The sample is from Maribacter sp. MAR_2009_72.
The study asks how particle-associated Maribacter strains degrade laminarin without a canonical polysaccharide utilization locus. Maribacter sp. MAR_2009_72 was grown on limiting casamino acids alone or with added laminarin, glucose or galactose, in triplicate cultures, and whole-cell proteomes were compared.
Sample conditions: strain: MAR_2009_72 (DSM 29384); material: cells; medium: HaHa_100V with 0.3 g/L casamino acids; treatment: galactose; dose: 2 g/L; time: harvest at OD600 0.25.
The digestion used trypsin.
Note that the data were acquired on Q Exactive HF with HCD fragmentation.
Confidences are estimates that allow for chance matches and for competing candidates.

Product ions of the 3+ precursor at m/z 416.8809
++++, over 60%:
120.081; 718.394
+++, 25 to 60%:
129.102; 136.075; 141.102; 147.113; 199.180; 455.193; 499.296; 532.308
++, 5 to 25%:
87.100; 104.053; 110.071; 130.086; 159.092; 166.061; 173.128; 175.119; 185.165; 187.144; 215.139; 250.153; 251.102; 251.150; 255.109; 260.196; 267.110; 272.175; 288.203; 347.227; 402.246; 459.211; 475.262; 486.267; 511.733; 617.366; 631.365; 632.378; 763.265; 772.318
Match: LIIHESMYDK
Est. probability: 0.45
Runners-up: LILHESMYDK (0.45)
Mass alone cannot separate the I and L versions.
Peak labels, assuming the first: y1-H2O (129.10) | imm Y (136.08) | y7++ (455.19) | a2 (199.18) | y1 (147.11) | imm H (110.07) | y1-NH3 (130.09) | y6 (772.32) | y8++ (511.73) | imm M (104.05)